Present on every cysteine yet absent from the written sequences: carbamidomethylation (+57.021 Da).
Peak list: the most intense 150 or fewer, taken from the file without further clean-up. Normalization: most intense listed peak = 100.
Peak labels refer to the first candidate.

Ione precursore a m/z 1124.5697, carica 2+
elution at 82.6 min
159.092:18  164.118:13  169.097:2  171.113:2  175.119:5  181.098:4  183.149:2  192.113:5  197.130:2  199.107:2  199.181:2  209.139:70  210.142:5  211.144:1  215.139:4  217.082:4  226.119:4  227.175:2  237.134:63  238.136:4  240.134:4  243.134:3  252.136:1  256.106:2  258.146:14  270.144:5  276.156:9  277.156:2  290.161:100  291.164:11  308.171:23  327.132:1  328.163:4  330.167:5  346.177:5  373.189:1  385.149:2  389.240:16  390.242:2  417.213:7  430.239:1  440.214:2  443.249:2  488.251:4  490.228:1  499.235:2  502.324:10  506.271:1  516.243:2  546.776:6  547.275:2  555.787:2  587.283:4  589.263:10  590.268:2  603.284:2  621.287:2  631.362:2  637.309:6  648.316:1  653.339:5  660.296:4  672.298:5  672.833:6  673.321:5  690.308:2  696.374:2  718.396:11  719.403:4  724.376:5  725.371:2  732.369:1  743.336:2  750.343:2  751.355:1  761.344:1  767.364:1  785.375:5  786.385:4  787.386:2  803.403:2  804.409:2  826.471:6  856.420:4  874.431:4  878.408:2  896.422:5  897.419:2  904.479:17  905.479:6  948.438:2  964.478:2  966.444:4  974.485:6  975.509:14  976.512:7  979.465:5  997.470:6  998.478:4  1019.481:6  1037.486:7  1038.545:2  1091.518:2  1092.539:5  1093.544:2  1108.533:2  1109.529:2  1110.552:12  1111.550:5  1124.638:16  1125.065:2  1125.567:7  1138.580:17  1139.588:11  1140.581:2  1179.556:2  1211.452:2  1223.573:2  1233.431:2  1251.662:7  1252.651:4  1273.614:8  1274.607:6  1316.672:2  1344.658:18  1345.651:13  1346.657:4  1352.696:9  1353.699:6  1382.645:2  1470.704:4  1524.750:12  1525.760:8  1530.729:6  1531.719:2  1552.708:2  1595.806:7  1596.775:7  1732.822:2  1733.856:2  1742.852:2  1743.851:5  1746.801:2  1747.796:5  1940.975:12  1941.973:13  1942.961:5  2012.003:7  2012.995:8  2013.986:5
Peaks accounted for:
m/z 276.156: y2 +EK
m/z 389.240: y3 +I
m/z 502.324: y4 +I
m/z 631.362: y5 +E
m/z 718.396: y6 +S
m/z 904.479: y7 +W
m/z 975.509: y8 +A
m/z 1138.580: y9 +Y
m/z 1251.662: y10 +I
m/z 1352.696: y11 +T
m/z 1524.750: y13 +GD
m/z 1595.806: y14 +A
m/z 1742.852: y15 +F
m/z 1940.975: y17 +PT
m/z 2012.003: y18 +A
m/z 237.134: b2 +HV
m/z 308.171: b3 +A
m/z 506.271: b5 +PT
m/z 653.339: b6 +F
m/z 724.376: b7 +A
m/z 896.422: b9 +GD
m/z 997.470: b10 +T
m/z 499.235: b10²⁺
m/z 1110.552: b11 +I
m/z 555.787: b11²⁺
m/z 1273.614: b12 +Y
m/z 637.309: b12²⁺
m/z 1344.658: b13 +A
m/z 672.833: b13²⁺
m/z 1530.729: b14 +W
m/z 1746.801: b16 +SE
m/z 258.146: y2-H2O
m/z 290.161: b3-H2O
m/z 878.408: b9-H2O
m/z 979.465: b10-H2O
m/z 490.228: b10-H2O²⁺
m/z 1092.539: b11-H2O
m/z 546.776: b11-H2O²⁺
m/z 209.139: a2
m/z 169.097: internal AP
m/z 171.113: internal VA
m/z 181.098: internal PT-H2O
m/z 197.130: internal TI-H2O
m/z 199.107: internal PT
m/z 199.181: internal II-CO
m/z 215.139: internal TI
m/z 217.082: internal DT
m/z 227.175: internal II
m/z 243.134: internal EI
m/z 252.136: internal APT-H2O
m/z 270.144: internal APT
m/z 277.156: internal IY
m/z 328.163: internal PTF-H2O
m/z 330.167: internal DTI
m/z 346.177: internal PTF
m/z 417.213: internal APTF
m/z 443.249: internal SEII
m/z 516.243: internal WSEI
m/z 589.263: internal PTFAGD
m/z 159.092: immonium W
m/z 210.142: a2+i
m/z 211.144: a2+2i
m/z 238.136: b2+i
m/z 291.164: b3-H2O+i
m/z 390.242: y3+i
m/z 547.275: b11-H2O²⁺+i
m/z 590.268: internal PTFAGD+i
m/z 719.403: y6+i
m/z 897.419: b9+i
m/z 905.479: y7+i
m/z 976.512: y8+i
m/z 998.478: b10+i
m/z 1093.544: b11-H2O+i
m/z 1111.550: b11+i
m/z 1139.588: y9+i
m/z 1274.607: b12+i
m/z 1345.651: b13+i
m/z 1346.657: b13+2i
m/z 1353.699: y11+i
m/z 1525.760: y13+i
m/z 1941.973: y17+i
m/z 1942.961: y17+2i
m/z 2012.995: y18+i
m/z 2013.986: y18+2i
Possible sequences:
1) HVAPTFAGDTIYAWSEIIEK: 65%
2) HVAPTFAGDTIYAWSEILEK: 30%
Measured neutral mass: 2247.125 Da

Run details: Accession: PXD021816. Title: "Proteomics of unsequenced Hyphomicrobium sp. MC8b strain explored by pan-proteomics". Species: Hyphomicrobium sp. MC8b. Differential label-free shotgun proteomics of the unsequenced dichloromethane-degrading bacterium Hyphomicrobium sp. MC8b grown with dichloromethane or methanol as sole carbon source (five biological replicates each in the study), searched against a pan-proteome database of 13 Hyphomicrobium genomes. The aim was to identify proteins needed for dichloromethane degradation, notably the DcmA dehalogenase. Sample conditions: strain: MC8b; material: cells; medium: mineral minimal medium; time: exponential phase; genome: PRJEB40967. The digestion used trypsin. Instrument of acquisition: Q Exactive HF.